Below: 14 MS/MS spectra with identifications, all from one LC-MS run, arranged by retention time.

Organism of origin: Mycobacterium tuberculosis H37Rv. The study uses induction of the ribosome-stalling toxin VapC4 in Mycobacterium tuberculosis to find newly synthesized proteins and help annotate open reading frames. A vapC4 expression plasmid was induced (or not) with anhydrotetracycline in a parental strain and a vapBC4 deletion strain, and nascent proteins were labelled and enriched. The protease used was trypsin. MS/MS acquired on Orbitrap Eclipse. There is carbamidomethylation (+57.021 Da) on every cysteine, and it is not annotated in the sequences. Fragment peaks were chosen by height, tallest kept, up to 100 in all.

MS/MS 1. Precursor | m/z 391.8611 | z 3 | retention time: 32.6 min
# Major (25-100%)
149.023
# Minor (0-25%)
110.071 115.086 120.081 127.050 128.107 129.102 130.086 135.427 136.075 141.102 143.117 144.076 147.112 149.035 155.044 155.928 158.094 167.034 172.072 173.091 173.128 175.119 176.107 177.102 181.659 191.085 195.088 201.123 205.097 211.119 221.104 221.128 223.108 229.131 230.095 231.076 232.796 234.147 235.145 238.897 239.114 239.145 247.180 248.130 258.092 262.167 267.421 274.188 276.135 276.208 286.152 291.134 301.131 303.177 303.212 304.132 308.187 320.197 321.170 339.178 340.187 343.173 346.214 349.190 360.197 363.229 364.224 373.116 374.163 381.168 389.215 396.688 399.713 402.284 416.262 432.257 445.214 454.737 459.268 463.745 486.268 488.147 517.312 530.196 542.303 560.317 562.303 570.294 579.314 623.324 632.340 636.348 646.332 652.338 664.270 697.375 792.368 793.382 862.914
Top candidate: NGIPCDDVRK, highly likely
Share of listed intensity explained: 11%
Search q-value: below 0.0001
From protein: Carbamoyl phosphate synthase large chain (carB, P9WPK3)
Residues whose order the peaks leave open: N1-G2
Identified fragments:
y1-H2O	129.10
y1-NH3	130.09
a2	144.08
y1	147.11
b2-NH3	155.04
b2	172.07
y2	303.21
y6 2+	396.69
y3	402.28
y7 2+	445.21
y4	517.31
y5	632.34
y6	792.37
Another precursor seems to contribute: TFGATHTVNAR (3+), giving y1 175.12, y3 360.20, y4 459.27, y5 560.32, y6 697.38

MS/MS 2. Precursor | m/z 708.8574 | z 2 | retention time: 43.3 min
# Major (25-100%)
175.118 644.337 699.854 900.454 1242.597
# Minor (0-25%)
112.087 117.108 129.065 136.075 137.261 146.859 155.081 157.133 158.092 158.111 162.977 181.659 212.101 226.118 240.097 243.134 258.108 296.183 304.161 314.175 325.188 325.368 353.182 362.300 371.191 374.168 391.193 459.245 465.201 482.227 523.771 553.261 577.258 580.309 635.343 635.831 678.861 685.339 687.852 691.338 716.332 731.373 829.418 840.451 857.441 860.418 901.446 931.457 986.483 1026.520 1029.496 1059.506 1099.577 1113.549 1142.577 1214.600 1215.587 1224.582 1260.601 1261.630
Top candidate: EQLEALRGESER, almost certain
Share of listed intensity explained: 73%
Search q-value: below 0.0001
From protein: Chaperone protein ClpB (clpB, P9WPD1)
Residues whose order the peaks leave open: A5-R7, G8-E9
Identified fragments:
imm. R-NH3	112.09
y1-NH3	158.09
y1	175.12
b2-H2O	240.10
internal-LE	243.13
b2	258.11
y2	304.16
b3-H2O	353.18
b3	371.19
y3-NH3	374.17
y3	391.19
y8 2+	459.25
b4-H2O	482.23
y9 2+	523.77
b5-H2O	553.26
y5	577.26
y10 2+	580.31
y11-NH3 2+	635.83
y11 2+	644.34
precursor-H2O 2+	699.85
y6-NH3	716.33
y7-NH3	829.42
b7	840.45
y8-NH3	900.45
b9	1026.52
y9-NH3	1029.50
b10	1113.55
y10-NH3	1142.58
a11	1214.60
b11-H2O	1224.58
b11	1242.60

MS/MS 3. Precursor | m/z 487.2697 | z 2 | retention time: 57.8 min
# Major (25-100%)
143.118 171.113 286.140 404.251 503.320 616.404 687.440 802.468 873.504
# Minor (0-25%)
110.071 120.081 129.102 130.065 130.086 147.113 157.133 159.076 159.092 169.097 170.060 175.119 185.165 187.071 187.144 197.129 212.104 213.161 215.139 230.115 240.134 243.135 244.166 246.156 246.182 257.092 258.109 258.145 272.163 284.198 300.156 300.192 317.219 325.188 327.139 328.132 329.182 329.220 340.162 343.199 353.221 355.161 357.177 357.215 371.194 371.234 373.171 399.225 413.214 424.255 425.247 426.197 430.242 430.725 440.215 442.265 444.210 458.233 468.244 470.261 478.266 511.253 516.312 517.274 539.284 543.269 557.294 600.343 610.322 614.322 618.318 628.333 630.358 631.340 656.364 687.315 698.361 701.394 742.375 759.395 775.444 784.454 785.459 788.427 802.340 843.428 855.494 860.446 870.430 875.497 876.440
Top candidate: ITQDLLDR, highly likely
Share of listed intensity explained: 11%
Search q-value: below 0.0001
From protein: Chaperone protein DnaK (dnaK, P9WMJ9)
Residues whose order the peaks leave open: L5-D7
Identified fragments:
y1	175.12
a2	187.14
b2-H2O	197.13
b2	215.14
b3-H2O	325.19
b3	343.20
y6-H2O 2+	371.19
y7 2+	430.73
b4-H2O	440.22
precursor-H2O 2+	478.27
y4	516.31
y5-NH3	614.32
y5	631.34
y6-NH3	742.38
y6	759.40
y7-NH3	843.43
y7	860.45
Another precursor seems to contribute: VADAIVSAVK (2+), giving y1 147.11, b2 171.11, y2 246.18, b3 286.14, y3 317.22, b4 357.18, y4 404.25, b5 470.26, y5 503.32, y6 616.40, b7 656.36, y7 687.44, y8 802.47, y9 873.50

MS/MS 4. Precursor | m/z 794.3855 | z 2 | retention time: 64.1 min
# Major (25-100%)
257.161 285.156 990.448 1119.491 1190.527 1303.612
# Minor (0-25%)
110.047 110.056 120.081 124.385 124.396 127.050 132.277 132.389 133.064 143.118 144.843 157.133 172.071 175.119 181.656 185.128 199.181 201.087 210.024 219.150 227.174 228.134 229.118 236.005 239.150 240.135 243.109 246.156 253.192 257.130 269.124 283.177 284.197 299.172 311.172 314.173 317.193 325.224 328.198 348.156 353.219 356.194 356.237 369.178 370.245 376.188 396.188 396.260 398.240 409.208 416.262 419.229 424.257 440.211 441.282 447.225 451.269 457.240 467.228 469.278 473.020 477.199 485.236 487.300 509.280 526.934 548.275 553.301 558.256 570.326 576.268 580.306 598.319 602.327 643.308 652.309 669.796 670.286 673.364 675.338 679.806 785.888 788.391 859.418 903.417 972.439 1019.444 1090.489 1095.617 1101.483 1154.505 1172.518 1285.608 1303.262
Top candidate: GGGILAESDDADAVAAR, almost certain
Share of listed intensity explained: 75%
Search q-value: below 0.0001
From protein: Catechol O-methyltransferase (Rv0187, O07431)
Residues whose order the peaks leave open: none
Identified fragments:
internal-LA-CO	157.13
b3	172.07
y1	175.12
internal-LA	185.13
internal-IL-CO	199.18
internal-AE	201.09
internal-IL	227.17
internal-GGI	228.13
y2	246.16
a4	257.16
internal-GIL	284.20
b4	285.16
internal-LAE	314.17
y3	317.19
a5	370.25
b5	398.24
y4	416.26
a6	441.28
b6-H2O	451.27
b6	469.28
y5	487.30
a7	570.33
b7-H2O	580.31
b7	598.32
y6	602.33
y13-H2O 2+	643.31
y13 2+	652.31
y7	673.36
y8	788.39
y9	903.42
y10-H2O	972.44
y10	990.45
y11	1119.49
b13-H2O	1154.51
y12	1190.53
y13-H2O	1285.61
y13	1303.61

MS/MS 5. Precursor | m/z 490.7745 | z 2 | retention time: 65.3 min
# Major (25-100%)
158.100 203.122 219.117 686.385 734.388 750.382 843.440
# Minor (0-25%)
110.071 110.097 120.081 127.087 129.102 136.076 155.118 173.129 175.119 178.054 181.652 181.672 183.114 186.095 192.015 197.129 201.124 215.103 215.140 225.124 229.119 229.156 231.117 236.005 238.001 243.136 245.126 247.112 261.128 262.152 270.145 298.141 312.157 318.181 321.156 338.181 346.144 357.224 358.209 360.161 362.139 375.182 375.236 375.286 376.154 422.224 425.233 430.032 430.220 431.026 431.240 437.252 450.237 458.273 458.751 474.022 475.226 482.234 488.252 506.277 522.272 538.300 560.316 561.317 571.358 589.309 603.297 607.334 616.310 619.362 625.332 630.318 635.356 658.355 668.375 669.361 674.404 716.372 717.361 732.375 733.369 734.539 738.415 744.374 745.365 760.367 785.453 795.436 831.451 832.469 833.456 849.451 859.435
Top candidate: ELLSTVYR, highly likely
Share of listed intensity explained: 9%
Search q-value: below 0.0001
From protein: Mycocerosic acid synthase-like polyketide synthase (pks5, O53901)
Residues whose order the peaks leave open: E1-L2
Identified fragments:
imm. Y	136.08
y1	175.12
a2	215.14
b2-H2O	225.12
b2	243.14
y2-NH3	321.16
y2	338.18
y3	437.25
y4	538.30
y5	625.33
y6	738.42
Another precursor seems to contribute: M[Oxidation]VDLMISR (2+), giving b2 247.11, y2 262.15, b3 362.14, y3 375.24, b4 475.23, y4 506.28, y5 619.36, y6 734.39, y7 833.46

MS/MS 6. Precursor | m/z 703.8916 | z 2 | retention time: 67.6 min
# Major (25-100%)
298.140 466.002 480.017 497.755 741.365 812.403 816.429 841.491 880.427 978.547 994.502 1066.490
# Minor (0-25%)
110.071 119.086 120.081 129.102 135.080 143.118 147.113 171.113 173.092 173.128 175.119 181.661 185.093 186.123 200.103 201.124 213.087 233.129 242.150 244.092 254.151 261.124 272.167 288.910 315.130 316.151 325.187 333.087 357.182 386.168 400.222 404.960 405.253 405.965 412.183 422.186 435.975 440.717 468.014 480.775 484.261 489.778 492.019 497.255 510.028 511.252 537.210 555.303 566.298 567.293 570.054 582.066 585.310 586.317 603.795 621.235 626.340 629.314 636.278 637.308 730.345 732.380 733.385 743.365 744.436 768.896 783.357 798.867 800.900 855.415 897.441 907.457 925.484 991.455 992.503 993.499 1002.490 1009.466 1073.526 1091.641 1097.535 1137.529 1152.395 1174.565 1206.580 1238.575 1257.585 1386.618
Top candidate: DTVIHPGTQLLGR, highly likely
Share of listed intensity explained: 17%
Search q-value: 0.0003
From protein: Bifunctional protein GlmU (glmU, P9WMN3)
Residues whose order the peaks leave open: D1-V3, G7-G12
Identified fragments:
imm. H	110.07
y1	175.12
b3-H2O	298.14
b3	316.15
y9-H2O 2+	480.78
y9 2+	489.78
b5	566.30
y7	744.44
y8	841.49
y9	978.55
y10	1091.64
Another precursor seems to contribute: AAGADIQVECGDIADAATAHR (3+), giving b3 200.10, b5 386.17, y4 484.26, y5 555.30, y6 626.34, y7 741.37, y8 812.40, y9 925.48, y11 1097.54

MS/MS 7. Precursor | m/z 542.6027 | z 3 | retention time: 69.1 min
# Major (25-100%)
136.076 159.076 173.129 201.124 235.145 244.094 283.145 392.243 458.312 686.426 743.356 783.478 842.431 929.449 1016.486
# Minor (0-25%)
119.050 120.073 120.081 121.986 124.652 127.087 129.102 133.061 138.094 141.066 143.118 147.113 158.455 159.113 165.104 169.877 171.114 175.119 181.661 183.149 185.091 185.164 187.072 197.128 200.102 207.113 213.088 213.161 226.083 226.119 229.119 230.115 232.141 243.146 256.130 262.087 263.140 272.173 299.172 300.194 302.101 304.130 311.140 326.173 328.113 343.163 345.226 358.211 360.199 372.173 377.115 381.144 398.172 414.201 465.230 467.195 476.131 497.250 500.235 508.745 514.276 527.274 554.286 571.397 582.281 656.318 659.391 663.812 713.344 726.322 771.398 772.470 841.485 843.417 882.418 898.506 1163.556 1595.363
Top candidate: SLVYFSSVSENTHR, almost certain
Share of listed intensity explained: 41%
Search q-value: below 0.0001
From protein: Protein NrdI (nrdI, P9WIZ3)
Residues whose order the peaks leave open: S1-L2, T12-H13
Identified fragments:
imm. F	120.08
imm. Y	136.08
a2	173.13
y1	175.12
b2	201.12
y3 2+	207.11
b3	300.19
y6 2+	372.17
internal-YFS	398.17
y8 2+	465.23
y9-NH3 2+	500.24
y9 2+	508.75
y4	527.27
y10 2+	582.28
y5	656.32
y11 2+	663.81
y12 2+	713.34
y6-NH3	726.32
y6	743.36
y7	842.43
y8	929.45
y9	1016.49
y10	1163.56
Another precursor seems to contribute: DADPDLIIGR (2+), giving b2 187.07, y2 232.14, b3 302.10, y3 345.23, y4 458.31, y5 571.40, y6 686.43, y7 783.48, y8 898.51

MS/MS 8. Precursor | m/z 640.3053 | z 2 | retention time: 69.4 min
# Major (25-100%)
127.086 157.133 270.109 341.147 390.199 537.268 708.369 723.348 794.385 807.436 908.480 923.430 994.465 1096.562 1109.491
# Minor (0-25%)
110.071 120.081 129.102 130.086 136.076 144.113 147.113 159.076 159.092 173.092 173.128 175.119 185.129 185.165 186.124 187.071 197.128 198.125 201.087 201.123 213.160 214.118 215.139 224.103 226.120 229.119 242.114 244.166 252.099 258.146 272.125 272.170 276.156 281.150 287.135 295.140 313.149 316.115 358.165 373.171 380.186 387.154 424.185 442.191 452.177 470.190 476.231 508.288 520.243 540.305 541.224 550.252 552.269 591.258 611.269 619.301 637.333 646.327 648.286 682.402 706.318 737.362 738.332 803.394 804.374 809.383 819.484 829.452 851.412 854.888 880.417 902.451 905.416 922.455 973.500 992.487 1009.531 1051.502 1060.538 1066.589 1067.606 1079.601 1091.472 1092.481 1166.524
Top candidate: IDEALFDAEEK, highly likely
Share of listed intensity explained: 11%
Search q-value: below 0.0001
From protein: Ribosome-recycling factor (frr, P9WGY1)
Residues whose order the peaks leave open: A8-E9
Identified fragments:
imm. F	120.08
y1-H2O	129.10
y1-NH3	130.09
y1	147.11
a2	201.12
b2	229.12
y2-H2O	258.15
y2	276.16
b3	358.17
y4	476.23
y5	591.26
y6	738.33
b7	804.37
y7	851.41
y8-NH3	905.42
y8	922.46
y9	1051.50
y10	1166.52
Another precursor seems to contribute: AISTTVAEAVYR (2+), giving y1 175.12, b2 185.13, y4 508.29, y5 637.33, y6 708.37, y7 807.44, y8 908.48, y9 1009.53, y10 1096.56

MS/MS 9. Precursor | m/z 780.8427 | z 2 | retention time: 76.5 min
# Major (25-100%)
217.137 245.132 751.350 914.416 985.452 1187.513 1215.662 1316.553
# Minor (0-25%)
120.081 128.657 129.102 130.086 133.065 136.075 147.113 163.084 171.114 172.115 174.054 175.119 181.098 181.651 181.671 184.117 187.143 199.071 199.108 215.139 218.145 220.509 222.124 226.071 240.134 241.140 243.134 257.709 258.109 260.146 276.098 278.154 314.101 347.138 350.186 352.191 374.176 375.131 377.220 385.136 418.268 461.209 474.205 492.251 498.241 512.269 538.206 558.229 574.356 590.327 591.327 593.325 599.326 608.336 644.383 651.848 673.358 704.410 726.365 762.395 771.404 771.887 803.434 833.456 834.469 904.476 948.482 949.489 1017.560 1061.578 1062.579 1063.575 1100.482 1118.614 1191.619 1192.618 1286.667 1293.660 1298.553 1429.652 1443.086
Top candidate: MLESDAYCVDVMK, almost certain
Share of listed intensity explained: 48%
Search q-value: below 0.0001
From protein: Copper-sensing transcriptional repressor CsoR (csoR, P9WP49)
Residues whose order the peaks leave open: none
Identified fragments:
y1-H2O	129.10
y1-NH3	130.09
imm. Y	136.08
y1	147.11
internal-LE-CO	215.14
a2	217.14
internal-LE	243.13
b2	245.13
y2-H2O	260.15
y2	278.15
b3	374.18
y3	377.22
b4	461.21
internal-CVDV	474.21
y4	492.25
b5-H2O	558.23
y5	591.33
y6	751.35
y7	914.42
y8	985.45
y9	1100.48
y10	1187.51
y11-H2O	1298.55
y11	1316.55
y12	1429.65

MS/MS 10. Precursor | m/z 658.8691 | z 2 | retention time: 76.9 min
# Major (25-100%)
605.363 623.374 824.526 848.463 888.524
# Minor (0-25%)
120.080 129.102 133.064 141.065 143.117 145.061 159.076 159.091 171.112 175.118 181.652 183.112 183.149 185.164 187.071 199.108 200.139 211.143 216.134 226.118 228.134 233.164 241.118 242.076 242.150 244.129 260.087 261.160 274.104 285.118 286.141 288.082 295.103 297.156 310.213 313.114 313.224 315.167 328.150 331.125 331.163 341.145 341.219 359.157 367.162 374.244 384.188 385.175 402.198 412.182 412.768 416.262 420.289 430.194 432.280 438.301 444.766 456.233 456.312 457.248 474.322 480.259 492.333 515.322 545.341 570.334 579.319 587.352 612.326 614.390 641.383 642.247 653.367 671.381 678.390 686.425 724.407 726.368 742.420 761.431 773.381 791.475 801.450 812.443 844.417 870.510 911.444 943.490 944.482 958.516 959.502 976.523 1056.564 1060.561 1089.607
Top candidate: GAVIQSTPFLQR, almost certain
Share of listed intensity explained: 15%
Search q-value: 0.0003
From protein: Probable conserved membrane protein (Rv0347, O06298)
Residues whose order the peaks leave open: G1-V3, T7-F9, L10-Q11
Identified fragments:
imm. F	120.08
y1	175.12
a3	200.14
b3	228.13
a4	313.22
b4	341.22
y3	416.26
y6	761.43
y7	848.46
y8-H2O	958.52
y8-NH3	959.50
y8	976.52
y9	1089.61
Another precursor seems to contribute: ADSGVPIVM[Oxidation]LTAK (2+), giving b2 187.07, b3 274.10, b4 331.13, b5 430.19, y4 432.28, y5 579.32, y6 678.39, y7 791.48, y8 888.52

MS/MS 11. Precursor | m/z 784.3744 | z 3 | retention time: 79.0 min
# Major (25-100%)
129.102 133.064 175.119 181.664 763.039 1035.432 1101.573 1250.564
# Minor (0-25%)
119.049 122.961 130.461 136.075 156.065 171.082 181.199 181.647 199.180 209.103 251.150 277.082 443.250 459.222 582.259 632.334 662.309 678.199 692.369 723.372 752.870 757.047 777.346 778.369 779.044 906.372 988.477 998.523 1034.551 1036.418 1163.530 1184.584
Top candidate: RLEIEEM[Oxidation]ALSKEEDEASAER, highly likely
Share of listed intensity explained: 53%
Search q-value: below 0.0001
From protein: Chaperone protein ClpB (clpB, P9WPD1)
Residues whose order the peaks leave open: R1-M7, E15-E19
Identified fragments:
y1	175.12
b7 2+	459.22
y10 2+	582.26
y6	662.31
b12 2+	723.37
precursor-CH4SO 3+	763.04
y7	777.35
precursor-H2O 3+	778.37
y8	906.37
b8	988.48
y9	1035.43
b9	1101.57
y10	1163.53
y11	1250.56

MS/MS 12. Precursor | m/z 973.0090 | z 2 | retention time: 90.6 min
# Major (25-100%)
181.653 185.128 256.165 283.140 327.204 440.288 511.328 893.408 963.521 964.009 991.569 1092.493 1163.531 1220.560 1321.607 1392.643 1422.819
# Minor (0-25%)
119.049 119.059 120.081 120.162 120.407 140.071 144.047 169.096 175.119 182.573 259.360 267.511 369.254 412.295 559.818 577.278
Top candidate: IAIAALATGAAQGCVDESVK, almost certain
Share of listed intensity explained: 61%
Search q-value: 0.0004
From protein: Possible acyl-CoA dehydrogenase FadE19 (MMGC) (fadE19, I6Y0W5)
Residues whose order the peaks leave open: I1-A2, I3-A4, A11-Q12, G13-V15, D16-K20
Identified fragments:
b2	185.13
internal-AIA	256.17
internal-AIAA	327.20
b4	369.25
a5	412.30
b5	440.29
y5	577.28
y8	893.41
precursor-H2O 2+	964.01
y10	1092.49
y11	1163.53
y12	1220.56
y13	1321.61
y14	1392.64

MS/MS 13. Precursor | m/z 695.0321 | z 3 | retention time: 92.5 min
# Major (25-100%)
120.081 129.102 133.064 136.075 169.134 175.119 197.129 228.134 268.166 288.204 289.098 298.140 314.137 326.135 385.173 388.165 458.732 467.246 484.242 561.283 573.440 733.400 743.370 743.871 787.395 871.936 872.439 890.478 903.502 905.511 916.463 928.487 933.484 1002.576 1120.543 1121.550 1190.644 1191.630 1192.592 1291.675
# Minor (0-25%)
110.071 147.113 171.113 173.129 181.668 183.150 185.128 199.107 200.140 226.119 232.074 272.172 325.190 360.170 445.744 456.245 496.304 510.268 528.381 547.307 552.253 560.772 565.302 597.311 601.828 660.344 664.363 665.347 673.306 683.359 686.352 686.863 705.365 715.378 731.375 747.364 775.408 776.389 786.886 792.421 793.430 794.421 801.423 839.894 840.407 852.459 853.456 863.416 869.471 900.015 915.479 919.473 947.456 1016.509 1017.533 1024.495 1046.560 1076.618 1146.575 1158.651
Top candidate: INLGLSPDEKYELDLHAR, highly likely
Share of listed intensity explained: 18%
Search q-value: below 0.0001
From protein: ESX-1 secretion-associated protein EspI (espI, P9WJC5)
Residues whose order the peaks leave open: I1-N2, G4-L5, P7-K10, E12-D14, L15-H16
Identified fragments:
imm. H	110.07
imm. Y	136.08
y1	175.12
a2	200.14
b2	228.13
y4	496.30
y12 2+	743.37
y12 2+ 13C	743.87
y13 2+	786.89
y13 2+ 13C	787.40
b8-H2O	792.42
y7	853.46
y15-NH3 2+	863.42
y15 2+	871.94
y15 2+ 13C	872.44
b16 2+	919.47
y16 2+	928.49
y8	1016.51

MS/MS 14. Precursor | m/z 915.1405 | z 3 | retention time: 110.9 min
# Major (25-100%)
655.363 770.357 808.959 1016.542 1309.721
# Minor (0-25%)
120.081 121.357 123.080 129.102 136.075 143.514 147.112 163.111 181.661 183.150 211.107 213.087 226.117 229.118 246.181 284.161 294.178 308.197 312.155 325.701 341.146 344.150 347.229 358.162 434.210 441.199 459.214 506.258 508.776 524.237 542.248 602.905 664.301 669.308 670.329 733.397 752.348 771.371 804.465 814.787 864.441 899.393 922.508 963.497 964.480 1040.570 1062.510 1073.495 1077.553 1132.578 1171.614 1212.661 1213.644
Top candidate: [Acetyl]-SVEPDVETLDPPLPPVPDGAVMVTVK, highly likely
Share of listed intensity explained: 65%
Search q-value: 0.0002
From protein: succinate dehydrogenase (sdhB, O53371)
Residues whose order the peaks leave open: S1-V2, P4-V6, E7-T8, L9-D10, P11-L13, P15-V16, P17-D18, G19-V23
Identified fragments:
y1-H2O	129.10
y1	147.11
b2-H2O	211.11
internal-PD	213.09
b2	229.12
y2	246.18
internal-PPL	308.20
internal-PDV	312.16
internal-PDGA	341.15
y3	347.23
b3	358.16
internal-VEPD	441.20
internal-PPVPD	506.26
y10 2+	508.78
internal-PDVET	542.25
y13 2+	655.36
b6	669.31
y8	804.47
y16 2+	808.96
b8	899.39
y10	1016.54
y12	1212.66
y13	1309.72